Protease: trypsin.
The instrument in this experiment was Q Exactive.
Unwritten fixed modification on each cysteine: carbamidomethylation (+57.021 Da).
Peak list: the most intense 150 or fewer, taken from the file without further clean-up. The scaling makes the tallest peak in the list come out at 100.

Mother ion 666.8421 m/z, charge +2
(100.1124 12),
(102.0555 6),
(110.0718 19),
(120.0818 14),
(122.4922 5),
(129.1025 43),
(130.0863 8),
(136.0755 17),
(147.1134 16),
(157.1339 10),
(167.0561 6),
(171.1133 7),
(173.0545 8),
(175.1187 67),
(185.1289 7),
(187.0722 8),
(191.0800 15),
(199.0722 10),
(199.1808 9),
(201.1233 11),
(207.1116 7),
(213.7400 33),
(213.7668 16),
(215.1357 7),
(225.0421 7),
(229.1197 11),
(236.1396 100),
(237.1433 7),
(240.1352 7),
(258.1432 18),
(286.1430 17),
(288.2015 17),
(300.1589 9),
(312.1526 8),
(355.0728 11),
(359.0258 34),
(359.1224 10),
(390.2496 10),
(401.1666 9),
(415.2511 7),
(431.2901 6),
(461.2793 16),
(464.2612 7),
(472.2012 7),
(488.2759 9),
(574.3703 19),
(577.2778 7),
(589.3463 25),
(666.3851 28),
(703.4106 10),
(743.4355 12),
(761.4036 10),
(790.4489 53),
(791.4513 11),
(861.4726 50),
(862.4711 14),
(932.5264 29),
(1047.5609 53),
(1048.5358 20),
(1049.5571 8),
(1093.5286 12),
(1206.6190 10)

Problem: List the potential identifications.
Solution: DGIDAASEIASKR
ID confidence: 99%

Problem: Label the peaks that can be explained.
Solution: 175.1187 is y1, 390.2496 is y3, 461.2793 is y4, 574.3703 is y5, 703.4106 is y6, 790.4489 is y7, 861.4726 is y8, 932.5264 is y9, 1047.5609 is y10, 173.0545 is b2, 286.1430 is b3, 401.1666 is b4, 472.2012 is b5, 258.1432 is a3, 102.0555 is immonium E, 791.4513 is y7 13C, 862.4711 is y8 13C

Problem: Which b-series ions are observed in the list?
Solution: b2, b3, b4 and b5.